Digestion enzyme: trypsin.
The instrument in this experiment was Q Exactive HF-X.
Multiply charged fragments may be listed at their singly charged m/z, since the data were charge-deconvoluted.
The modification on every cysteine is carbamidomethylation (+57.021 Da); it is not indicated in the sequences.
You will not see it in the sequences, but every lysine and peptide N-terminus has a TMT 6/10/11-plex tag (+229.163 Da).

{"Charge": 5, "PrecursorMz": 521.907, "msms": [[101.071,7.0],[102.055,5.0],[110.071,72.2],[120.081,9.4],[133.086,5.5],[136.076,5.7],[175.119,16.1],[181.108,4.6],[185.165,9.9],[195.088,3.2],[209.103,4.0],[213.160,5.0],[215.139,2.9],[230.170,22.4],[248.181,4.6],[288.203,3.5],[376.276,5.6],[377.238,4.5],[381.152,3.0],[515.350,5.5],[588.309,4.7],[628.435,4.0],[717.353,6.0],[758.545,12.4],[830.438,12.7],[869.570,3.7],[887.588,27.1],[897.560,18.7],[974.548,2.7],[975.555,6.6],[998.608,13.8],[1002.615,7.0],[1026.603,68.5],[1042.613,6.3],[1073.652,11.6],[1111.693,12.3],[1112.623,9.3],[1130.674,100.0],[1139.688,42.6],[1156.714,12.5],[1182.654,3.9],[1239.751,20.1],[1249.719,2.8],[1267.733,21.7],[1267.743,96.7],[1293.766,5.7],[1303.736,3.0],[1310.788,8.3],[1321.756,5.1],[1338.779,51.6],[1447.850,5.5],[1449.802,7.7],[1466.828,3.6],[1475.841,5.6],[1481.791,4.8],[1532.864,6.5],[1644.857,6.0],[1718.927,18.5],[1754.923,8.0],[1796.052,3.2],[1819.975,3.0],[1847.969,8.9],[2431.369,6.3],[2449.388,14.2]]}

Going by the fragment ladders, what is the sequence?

The 5+ precursor ion, m/z 521.907, has neutral mass 2604.499 Da.

y series, read from the C-terminus, beginning at water plus a proton (19.018):
y1 175.119: +156.101 = R
y(n) 758.545: +583.426 = an unresolved gap
y(n) 887.588: +129.043 = E
y(n) 1002.615: +115.027 = D
y(n) 1073.652: +71.037 = A
y(n) 1130.674: +57.022 = G
y(n) 1267.733: +137.059 = H
y(n) 1466.828: +199.095 = perhaps A + Q (order unknown)
MH+ - last y ion: 1138.68 = an unresolved gap

b series | from N-terminus | start H+ (1.007):
b1 377.238: +376.231 = F with the terminal +229.16
b3 897.560: +520.322 = perhaps K(+229.16) + Y (order unknown)
b4 1026.603: +129.043 = E
b5 1139.688: +113.085 = L/I
b6 1267.743: +128.055 = Q
b7 1338.779: +71.036 = A
b8 1475.841: +137.062 = H
b9 1532.864: +57.023 = G
b(n) 1718.927: +186.063 = perhaps W, or A + D, or E + G (order unknown)
b(n) 1847.969: +129.042 = E

These steps get as far as F[gap 520.322]ELQAHGADE[gap 583.426]R, leaving the gaps open. L = Leu or Ile.

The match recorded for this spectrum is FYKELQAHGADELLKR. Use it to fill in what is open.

YK[+229.1629] accounts for the 520.322 gap (calc. 520.321).
LLK[+229.1629] accounts for the 583.426 gap (calc. 583.426).
The whole peptide comes to 2604.500 Da, against 2604.499 measured.

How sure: 0.99
Assigned peaks:
1130.674  y8
1267.743  b6
110.071  imm. H
1026.603  b4
1338.779  b7
1139.688  b5
887.588  y5
230.170  whole tag
1267.733  y9
1239.751  a6
897.560  b3
1718.927  b11
175.119  y1
998.608  a4
758.545  y4
1111.693  a5
1073.652  y7
120.081  imm. F
1847.969  b12
1310.788  a7
1449.802  y11-NH3
1002.615  y6
101.071  imm. Q
1532.864  b9
136.076  imm. Y
1475.841  b8
515.350  y2-NH3
1447.850  a8
1321.756  b7-NH3
102.055  imm. E
181.108  int(AH-CO)
377.238  b1
628.435  y3-NH3
209.103  int(AH)
869.570  a3
1466.828  y11
195.088  int(HG)
381.152  int(HGAD)
1819.975  a12